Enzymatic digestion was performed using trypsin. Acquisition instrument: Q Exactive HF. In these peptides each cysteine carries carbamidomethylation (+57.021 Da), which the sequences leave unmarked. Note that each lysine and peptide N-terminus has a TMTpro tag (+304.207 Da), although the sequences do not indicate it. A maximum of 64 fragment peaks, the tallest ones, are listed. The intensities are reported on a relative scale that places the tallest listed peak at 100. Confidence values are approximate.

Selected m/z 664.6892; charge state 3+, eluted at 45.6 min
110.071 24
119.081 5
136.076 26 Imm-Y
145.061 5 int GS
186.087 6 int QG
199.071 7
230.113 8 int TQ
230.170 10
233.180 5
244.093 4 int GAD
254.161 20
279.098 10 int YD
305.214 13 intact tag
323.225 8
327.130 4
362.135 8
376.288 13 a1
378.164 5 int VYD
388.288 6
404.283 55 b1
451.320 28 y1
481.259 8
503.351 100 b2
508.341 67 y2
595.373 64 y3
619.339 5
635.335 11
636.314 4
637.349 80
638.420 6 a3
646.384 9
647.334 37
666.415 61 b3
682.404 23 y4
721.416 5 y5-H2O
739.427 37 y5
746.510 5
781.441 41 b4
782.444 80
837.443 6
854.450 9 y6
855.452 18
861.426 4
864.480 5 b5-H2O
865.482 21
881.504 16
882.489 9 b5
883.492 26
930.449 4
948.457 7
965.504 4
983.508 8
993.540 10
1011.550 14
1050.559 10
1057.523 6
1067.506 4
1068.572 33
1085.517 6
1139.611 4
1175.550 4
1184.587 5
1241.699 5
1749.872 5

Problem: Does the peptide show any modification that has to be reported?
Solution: No modification to report.

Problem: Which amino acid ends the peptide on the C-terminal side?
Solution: K, lysine.

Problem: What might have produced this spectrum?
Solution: VVYDTQGADGSSGK
Chance of being right: 99%

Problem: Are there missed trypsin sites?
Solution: Missed sites: 0.

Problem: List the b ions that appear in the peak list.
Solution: b1, b2, b3, b4 and b5.

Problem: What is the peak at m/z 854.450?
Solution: m/z 854.450 = y6; the last 6 residues (DGSSGK), charge 1+.

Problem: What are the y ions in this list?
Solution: y1, y2, y3, y4, y5 and y6.